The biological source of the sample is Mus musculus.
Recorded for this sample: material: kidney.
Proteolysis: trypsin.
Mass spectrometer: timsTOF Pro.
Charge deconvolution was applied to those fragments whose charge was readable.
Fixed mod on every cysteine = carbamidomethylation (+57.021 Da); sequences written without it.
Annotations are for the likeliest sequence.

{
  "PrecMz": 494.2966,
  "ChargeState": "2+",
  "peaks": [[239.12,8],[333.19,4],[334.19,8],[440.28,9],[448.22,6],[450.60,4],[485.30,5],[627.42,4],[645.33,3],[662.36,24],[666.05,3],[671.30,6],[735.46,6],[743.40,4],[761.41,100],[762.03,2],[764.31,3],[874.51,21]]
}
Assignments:
333.19 → y_3 +GTR
448.22 → y_4 +D
662.36 → y_5 +K(hib)
761.41 → y_6 +V
874.51 → y_7 +L
645.33 → y_5-NH3
743.40 → y_6-H2O
485.30 → p-H2O++
Possible identities:
#1 LLVK(hib)DGTR, 0.90
Molecular formula: C43H78N12O14
Calculated monoisotopic mass: 986.5760 Da
Explained intensity: 76%
Backbone bonds with an ion: 5 of 7
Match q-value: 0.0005
Protein: Heat shock 70 kDa protein 12A (Hspa12a, Q8K0U4)
Location: 555-562
Protein's organism: Mus musculus
Neutral mass: 986.579 Da
Residues the ladder does not order: G6-R8